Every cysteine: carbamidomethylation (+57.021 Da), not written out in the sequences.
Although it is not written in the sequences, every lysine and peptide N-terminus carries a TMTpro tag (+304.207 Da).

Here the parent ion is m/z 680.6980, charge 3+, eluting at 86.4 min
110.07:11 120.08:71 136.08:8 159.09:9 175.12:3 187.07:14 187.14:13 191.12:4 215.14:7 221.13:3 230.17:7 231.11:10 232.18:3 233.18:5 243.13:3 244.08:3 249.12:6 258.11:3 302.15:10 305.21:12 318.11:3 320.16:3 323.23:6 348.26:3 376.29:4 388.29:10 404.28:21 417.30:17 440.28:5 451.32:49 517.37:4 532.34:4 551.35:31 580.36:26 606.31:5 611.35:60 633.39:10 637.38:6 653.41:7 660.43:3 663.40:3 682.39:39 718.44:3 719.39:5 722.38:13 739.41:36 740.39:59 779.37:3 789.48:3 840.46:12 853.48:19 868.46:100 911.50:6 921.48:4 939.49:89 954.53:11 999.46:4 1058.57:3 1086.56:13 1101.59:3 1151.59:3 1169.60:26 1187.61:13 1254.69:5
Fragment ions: 868.46: b5, 939.49: b6, 120.08: immonium F, 611.35: y2, 740.39: y3, 451.32: y1, 682.39: b3, 739.41: b4, 551.35: b2, 1169.60: b8-H2O, 404.28: b1, 853.48: y4, 187.07: internal GE, 1187.61: b8, 722.38: y3-H2O, 1086.56: b7, 187.14: internal TI-CO, 305.21: whole tag, 840.46: a5, 954.53: y5, 302.15: internal AFT-H2O, 231.11: internal FT-H2O, 215.14: internal TI, 249.12: internal FT, 911.50: a6, 376.29: a1, 921.48: b6-H2O, 1058.57: a7, 221.13: internal FT-CO, 318.11: internal MGE, 320.16: internal AFT, 243.13: internal IE, 258.11: internal GEA, 1101.59: y6
Leading candidate: VFMGEAFTIECK
Probability correct: 99%
Other candidates: -
Mods: only the fixed ones | Molecular formula: C80[13C]14H148N16[15N]4O25S2 | Calculated mass: 2039.0717 Da | Mass error: +0.2 ppm | Share of listed intensity explained: 81% | Backbone bonds with an ion: 11 of 11 | Source protein: Intercellular adhesion molecule 2 (Icam2, F7F7V6) | Species: Rattus norvegicus

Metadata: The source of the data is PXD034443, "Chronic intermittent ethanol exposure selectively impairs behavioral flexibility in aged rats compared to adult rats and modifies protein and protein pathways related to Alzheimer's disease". The analysed material came from Rattus norvegicus. Sample conditions: material: hippocampus; time: aged (70 weeks old at start); tmt mix: ethanol gavage and water gavage rats; fraction: 10. The protease here was trypsin. Instrument of acquisition: Q Exactive HF.